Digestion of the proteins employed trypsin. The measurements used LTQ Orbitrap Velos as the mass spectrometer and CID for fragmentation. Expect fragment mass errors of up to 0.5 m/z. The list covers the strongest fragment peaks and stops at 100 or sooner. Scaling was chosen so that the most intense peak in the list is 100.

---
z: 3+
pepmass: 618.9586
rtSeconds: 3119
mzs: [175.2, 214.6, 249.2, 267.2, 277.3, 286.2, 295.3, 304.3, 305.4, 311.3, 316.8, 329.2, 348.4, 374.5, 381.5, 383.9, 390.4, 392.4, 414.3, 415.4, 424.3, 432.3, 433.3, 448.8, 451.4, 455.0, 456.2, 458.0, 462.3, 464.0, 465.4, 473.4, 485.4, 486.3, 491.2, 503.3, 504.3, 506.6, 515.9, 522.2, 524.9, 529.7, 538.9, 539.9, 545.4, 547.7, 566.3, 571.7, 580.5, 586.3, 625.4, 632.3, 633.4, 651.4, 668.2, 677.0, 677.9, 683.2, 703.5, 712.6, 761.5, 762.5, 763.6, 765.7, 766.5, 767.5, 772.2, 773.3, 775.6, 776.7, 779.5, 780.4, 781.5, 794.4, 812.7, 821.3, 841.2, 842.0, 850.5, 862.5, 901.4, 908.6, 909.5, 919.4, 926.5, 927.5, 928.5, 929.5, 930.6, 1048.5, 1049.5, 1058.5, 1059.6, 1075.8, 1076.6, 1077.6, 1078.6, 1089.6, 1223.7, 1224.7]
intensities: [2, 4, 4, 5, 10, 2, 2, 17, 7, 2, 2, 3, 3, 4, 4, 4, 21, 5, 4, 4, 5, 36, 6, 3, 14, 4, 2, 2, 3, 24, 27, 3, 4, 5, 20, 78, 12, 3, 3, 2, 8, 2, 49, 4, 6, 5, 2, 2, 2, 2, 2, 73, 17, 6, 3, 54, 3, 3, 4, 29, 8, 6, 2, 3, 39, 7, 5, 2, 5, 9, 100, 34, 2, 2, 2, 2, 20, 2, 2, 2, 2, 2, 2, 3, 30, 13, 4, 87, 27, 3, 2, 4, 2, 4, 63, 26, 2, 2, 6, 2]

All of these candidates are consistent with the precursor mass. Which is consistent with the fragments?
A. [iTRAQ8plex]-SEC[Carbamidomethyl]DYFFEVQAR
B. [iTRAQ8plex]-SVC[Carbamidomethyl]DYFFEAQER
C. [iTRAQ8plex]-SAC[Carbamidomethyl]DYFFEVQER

B fits best. Matched b and y ions by option: 7 for A, 20 for B and 6 for C.

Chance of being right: 99%
Peak annotations: y2-H2O at 286.2, y2 at 304.3, y6++ at 390.4, b1 at 392.4, y3-H2O at 414.3, y3 at 432.3, y3 iso1 at 433.3, y7++ at 464.0, b5++ at 465.4, b2-H2O at 473.4, y4-H2O at 485.4, y4-NH3 at 486.3, y4 at 503.3, y4 iso1 at 504.3, b6++ at 538.9, y8++ at 545.4, y5 at 632.3, b3 at 651.4, b8++ at 677.0, b9++ at 712.6, y6-H2O at 761.5, b4 at 766.5, b10++ at 776.7, y6 at 779.5, y6 iso1 at 780.4, b11++ at 841.2, y7-NH3 at 909.5, y7 at 926.5, y7 iso1 at 927.5, b5 at 929.5, b5 iso1 at 930.6, b6 at 1076.6, b6 iso1 at 1077.6, y8 at 1089.6, b7 at 1223.7, b7 iso1 at 1224.7